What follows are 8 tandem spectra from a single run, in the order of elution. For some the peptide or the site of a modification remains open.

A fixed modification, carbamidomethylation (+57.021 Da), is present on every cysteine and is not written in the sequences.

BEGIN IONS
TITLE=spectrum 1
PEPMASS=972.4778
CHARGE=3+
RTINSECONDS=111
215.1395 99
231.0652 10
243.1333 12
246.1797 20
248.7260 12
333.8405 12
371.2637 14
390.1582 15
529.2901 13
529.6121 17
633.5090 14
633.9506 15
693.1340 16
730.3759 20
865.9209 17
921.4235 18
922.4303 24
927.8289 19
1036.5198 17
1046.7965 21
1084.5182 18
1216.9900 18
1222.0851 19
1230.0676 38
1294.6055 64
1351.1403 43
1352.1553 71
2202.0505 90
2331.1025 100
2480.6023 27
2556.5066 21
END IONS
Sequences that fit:
- TIIEQEMDLLFRNDLYSMQAEEVK	90%
Error: +0.8 ppm | Explained intensity: 55% | Backbone bonds with an ion: 8 of 23 | Source protein: Trigger factor (tig, A0A518YFF3)
Matched peaks: 246.1797 is y2 | 921.4235 is y8 | 1084.5182 is y9 | 2202.0505 is y18 | 2331.1025 is y19 | 1230.0676 is y20++ | 1294.6055 is y21++ | 1351.1403 is y22++ | 215.1395 is b2 | 243.1333 is internal IE

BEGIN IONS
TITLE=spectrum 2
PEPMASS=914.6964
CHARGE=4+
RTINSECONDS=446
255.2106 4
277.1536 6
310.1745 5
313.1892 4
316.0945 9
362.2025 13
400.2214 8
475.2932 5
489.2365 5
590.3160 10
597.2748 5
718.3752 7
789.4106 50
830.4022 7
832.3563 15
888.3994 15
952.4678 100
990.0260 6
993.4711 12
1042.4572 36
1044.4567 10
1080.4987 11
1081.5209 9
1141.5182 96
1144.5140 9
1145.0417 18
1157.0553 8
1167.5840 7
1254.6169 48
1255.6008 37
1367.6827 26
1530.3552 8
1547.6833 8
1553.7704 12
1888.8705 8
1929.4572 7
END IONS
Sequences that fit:
- IYDPSAGTGTLLM[Oxidation]ALAHQIGTDSCTLYAQDISQK	60%
Matched peaks: 362.2025 is y3 | 475.2932 is y4 | 590.3160 is y5 | 718.3752 is y6 | 789.4106 is y7 | 952.4678 is y8 | 277.1536 is b2 | 489.2365 is b4 | 1157.0553 is b23-NH3++ | 400.2214 is internal QIGT

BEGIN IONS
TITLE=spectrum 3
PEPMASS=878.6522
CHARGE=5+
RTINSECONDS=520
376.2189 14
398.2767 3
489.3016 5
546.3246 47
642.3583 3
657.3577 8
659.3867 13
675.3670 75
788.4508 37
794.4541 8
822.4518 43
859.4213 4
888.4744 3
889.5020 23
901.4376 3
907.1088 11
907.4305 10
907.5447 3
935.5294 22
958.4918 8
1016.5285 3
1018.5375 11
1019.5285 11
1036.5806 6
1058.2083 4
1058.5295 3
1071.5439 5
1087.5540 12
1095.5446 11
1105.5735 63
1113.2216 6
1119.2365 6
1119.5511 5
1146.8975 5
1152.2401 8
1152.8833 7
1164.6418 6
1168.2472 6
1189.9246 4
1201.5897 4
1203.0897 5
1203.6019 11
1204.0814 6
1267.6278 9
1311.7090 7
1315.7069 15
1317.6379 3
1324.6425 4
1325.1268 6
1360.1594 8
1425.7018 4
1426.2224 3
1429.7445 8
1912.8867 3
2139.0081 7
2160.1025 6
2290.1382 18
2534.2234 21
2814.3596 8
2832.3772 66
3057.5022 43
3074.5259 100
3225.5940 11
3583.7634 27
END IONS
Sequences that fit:
- KVGIFNYITQFVNIHQEEEDENALKNPLSETLEGLTQK	99%
Error: +1.6 ppm | Explained intensity: 86% | Backbone bonds with an ion: 24 of 37
Matched peaks: 376.2189 is y3 | 489.3016 is y4 | 546.3246 is y5 | 675.3670 is y6 | 788.4508 is y7 | 889.5020 is y8 | 1018.5375 is y9 | 1105.5735 is y10 | 1315.7069 is y12 | 1429.7445 is y13 | 3225.5940 is y28 | 1152.2401 is y30+++ | 1189.9246 is y31+++ | 398.2767 is b4 | 659.3867 is b6 | 822.4518 is b7 | 935.5294 is b8 | 1036.5806 is b9 | 1164.6418 is b10 | 1311.7090 is b11 | 1016.5285 is b17++ | 2290.1382 is b19 | 1203.0897 is b20++ | 2534.2234 is b21 | 1267.6278 is b21++ | 1324.6425 is b22++ | 1360.1594 is b23++ | 907.1088 is b23+++ | 2832.3772 is b24 | 3074.5259 is b26 | 1095.5446 is b28+++ | 657.3577 is y6-H2O | 1087.5540 is y10-H2O | 642.3583 is b6-NH3 | 2814.3596 is b24-H2O | 3057.5022 is b26-NH3 | 3583.7634 is b31-H2O | 794.4541 is a7 | 907.5447 is a8 | 1203.6019 is b20++ isotope

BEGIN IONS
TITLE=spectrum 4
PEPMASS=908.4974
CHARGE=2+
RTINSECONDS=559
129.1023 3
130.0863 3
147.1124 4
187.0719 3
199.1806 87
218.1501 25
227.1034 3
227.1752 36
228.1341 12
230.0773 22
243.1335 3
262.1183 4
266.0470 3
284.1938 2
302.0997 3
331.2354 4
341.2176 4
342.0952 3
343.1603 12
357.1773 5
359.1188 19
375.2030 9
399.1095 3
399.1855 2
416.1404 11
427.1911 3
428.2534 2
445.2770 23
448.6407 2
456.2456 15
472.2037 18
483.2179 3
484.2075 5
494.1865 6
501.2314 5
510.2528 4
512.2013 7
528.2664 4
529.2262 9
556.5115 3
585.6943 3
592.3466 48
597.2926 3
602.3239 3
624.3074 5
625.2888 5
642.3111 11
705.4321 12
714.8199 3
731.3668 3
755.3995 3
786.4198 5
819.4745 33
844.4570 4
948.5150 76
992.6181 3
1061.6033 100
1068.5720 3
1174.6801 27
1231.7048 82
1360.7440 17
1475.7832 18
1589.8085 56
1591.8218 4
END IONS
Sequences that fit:
- IINDEGLLENIFNLAK	99%
Error: +1.3 ppm | Explained intensity: 90% | Backbone bonds with an ion: 14 of 15
Matched peaks: 147.1124 is y1 | 218.1501 is y2 | 331.2354 is y3 | 445.2770 is y4 | 592.3466 is y5 | 705.4321 is y6 | 819.4745 is y7 | 948.5150 is y8 | 1061.6033 is y9 | 1174.6801 is y10 | 1231.7048 is y11 | 1360.7440 is y12 | 1475.7832 is y13 | 1589.8085 is y14 | 227.1752 is b2 | 341.2176 is b3 | 456.2456 is b4 | 642.3111 is b6 | 755.3995 is b7 | 129.1023 is y1-H2O | 130.0863 is y1-NH3 | 428.2534 is y4-NH3 | 786.4198 is y14-H2O++ | 624.3074 is b6-H2O | 625.2888 is b6-NH3 | 199.1806 is a2 | 187.0719 is internal EG | 228.1341 is internal IN | 230.0773 is internal ND | 243.1335 is internal LE | 262.1183 is internal FN | 302.0997 is internal DEG | 343.1603 is internal IND | 357.1773 is internal LEN | 359.1188 is internal NDE | 375.2030 is internal NIF | 416.1404 is internal NDEG | 472.2037 is internal INDE

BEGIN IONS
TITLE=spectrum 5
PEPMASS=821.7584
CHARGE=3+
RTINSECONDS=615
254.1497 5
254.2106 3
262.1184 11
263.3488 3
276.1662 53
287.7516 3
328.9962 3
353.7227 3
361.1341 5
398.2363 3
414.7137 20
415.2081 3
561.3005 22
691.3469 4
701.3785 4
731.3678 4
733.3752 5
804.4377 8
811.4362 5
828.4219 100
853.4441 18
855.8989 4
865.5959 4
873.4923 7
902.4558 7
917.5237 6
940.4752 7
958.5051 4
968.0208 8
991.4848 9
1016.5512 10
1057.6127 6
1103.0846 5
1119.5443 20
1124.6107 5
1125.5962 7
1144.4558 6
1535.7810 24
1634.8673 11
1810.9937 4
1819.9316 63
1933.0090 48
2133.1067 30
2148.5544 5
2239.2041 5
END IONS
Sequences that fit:
- FNLPILM[Oxidation]LVDTAGAYPGIGAEER	90%
Error: +0.7 ppm | Explained intensity: 29% | Backbone bonds with an ion: 6 of 22 | Source protein: Acetyl-coenzyme A carboxylase carboxyl transferase subunit alpha (accA, O25283)
Matched peaks: 731.3678 is y7 | 828.4219 is y8 | 414.7137 is y8++ | 991.4848 is y9 | 1119.5443 is y11 | 262.1184 is b2 | 1057.6127 is b9

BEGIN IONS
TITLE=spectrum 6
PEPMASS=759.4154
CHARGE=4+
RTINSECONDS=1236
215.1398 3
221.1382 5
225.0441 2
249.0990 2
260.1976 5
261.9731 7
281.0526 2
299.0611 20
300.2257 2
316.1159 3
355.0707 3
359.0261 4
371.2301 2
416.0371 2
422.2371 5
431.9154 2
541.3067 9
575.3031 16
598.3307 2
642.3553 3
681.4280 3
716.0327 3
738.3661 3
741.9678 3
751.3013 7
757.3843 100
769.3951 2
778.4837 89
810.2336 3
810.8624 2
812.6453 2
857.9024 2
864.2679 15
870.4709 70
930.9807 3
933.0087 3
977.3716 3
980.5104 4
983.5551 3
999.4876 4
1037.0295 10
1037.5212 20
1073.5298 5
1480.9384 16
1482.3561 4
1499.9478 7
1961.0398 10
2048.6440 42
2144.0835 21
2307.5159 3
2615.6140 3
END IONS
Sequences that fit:
- SLGQHFLTDESFLDRIVNALPPLNPLK	90%
Error: +1.2 ppm | Explained intensity: 24% | Backbone bonds with an ion: 7 of 26 | Source protein: Ribosomal RNA small subunit methyltransferase A (rsmA, O25972)
Matched peaks: 260.1976 is y2 | 681.4280 is y6 | 778.4837 is y7 | 999.4876 is b9 | 738.3661 is b13++ | 1037.0295 is b18++ | 2144.0835 is b19

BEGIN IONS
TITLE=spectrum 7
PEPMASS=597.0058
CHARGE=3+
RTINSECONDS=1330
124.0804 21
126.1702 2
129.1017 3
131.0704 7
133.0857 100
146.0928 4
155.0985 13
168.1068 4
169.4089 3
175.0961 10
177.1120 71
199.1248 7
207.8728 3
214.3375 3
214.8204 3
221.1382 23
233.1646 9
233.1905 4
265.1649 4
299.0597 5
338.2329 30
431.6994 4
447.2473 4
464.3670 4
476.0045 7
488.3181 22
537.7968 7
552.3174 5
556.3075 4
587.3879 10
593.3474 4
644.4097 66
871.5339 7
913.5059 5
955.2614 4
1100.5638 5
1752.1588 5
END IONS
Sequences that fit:
- FLNAIDPFNLGVLLSR	90%
Error: +1.2 ppm | Explained intensity: 23% | Backbone bonds with an ion: 4 of 15
Matched peaks: 488.3181 is y4 | 587.3879 is y5 | 644.4097 is y6 | 871.5339 is y8 | 233.1646 is a2

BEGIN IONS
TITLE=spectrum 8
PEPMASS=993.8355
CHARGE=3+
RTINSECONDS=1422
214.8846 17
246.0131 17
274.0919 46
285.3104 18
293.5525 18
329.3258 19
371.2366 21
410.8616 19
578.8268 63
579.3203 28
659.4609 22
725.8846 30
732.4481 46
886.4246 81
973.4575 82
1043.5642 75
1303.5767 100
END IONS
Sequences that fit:
- REGVFNLLNIYMLLSNESPENIEER	90%
Error: +1.3 ppm | Explained intensity: 61% | Backbone bonds with an ion: 6 of 24 | Source protein: Tryptophan--tRNA ligase (trpS, A0ABD6QVY2)
Matched peaks: 886.4246 is y7 | 973.4575 is y8 | 1303.5767 is y11 | 1043.5642 is b9 | 578.8268 is b10++ | 725.8846 is b12++

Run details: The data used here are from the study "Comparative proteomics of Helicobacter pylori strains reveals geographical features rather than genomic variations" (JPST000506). Sample conditions: organism: Helicobacter pylori. Protease used: trypsin.